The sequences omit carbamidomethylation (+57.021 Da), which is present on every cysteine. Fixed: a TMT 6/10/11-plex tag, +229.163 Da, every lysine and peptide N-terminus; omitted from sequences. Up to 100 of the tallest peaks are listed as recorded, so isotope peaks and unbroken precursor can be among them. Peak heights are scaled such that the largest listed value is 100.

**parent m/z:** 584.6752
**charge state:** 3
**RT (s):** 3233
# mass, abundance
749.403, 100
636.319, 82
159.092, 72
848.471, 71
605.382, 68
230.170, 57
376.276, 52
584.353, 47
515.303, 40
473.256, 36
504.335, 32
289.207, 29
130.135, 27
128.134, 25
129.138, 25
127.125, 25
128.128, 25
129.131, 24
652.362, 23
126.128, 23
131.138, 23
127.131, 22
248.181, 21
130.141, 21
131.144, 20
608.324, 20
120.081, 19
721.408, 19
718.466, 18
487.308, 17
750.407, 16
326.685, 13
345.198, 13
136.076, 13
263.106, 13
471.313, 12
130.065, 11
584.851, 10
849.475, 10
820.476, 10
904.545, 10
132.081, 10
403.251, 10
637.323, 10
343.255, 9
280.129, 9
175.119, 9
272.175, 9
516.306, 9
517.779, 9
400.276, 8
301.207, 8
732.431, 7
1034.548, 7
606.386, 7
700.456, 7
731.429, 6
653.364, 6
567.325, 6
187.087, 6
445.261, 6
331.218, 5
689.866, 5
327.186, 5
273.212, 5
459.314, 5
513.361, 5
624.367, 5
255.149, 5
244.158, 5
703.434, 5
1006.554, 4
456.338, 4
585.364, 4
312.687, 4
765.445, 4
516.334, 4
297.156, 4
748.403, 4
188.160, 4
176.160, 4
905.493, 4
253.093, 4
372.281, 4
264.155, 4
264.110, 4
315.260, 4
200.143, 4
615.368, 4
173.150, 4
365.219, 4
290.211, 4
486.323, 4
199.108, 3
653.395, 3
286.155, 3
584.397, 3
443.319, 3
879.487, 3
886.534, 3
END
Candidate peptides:
1. DQYLVWLTQK (prob. 0.99)
Mods: only the fixed ones
Elemental formula: C77[13C]8H132N16[15N]2O21
Theoretical neutral mass: 1751.0024 Da
Precursor error: +0.8 ppm
Cleavages seen: 9 of 9
Protein's organism: Rattus norvegicus
Measured neutral mass: 1751.004 Da
Fragment matches:
* 376.276 = y1
* 504.335 = y2
* 605.382 = y3
* 718.466 = y4
* 904.545 = y5
* 345.198 = b1
* 473.256 = b2
* 636.319 = b3
* 749.403 = b4
* 848.471 = b5
* 1034.548 = b6
* 486.323 = y2-H2O
* 487.308 = y2-NH3
* 244.158 = y2-NH3(2+)
* 700.456 = y4-H2O
* 886.534 = y5-H2O
* 445.261 = a2
* 608.324 = a3
* 721.408 = a4
* 820.476 = a5
* 1006.554 = a6
* 286.155 = internal-VW
* 136.076 = immonium Y
* 159.092 = immonium W
* 230.170 = intact tag
* 126.128 = reporter
* 127.125 = reporter
* 127.131 = reporter
* 128.128 = reporter
* 128.134 = reporter
* 129.131 = reporter
* 129.138 = reporter
* 130.135 = reporter
* 130.141 = reporter
* 131.138 = reporter
* 131.144 = reporter
* 606.386 = y3 iso1
* 637.323 = b3 iso1
* 750.407 = b4 iso1
* 849.475 = b5 iso1

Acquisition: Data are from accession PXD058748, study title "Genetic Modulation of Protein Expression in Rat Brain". Organism(s): Rattus norvegicus. Recorded for this sample: material: whole brain. Digest: trypsin. The fragmentation method was HCD, and the measurements were made on Orbitrap Fusion.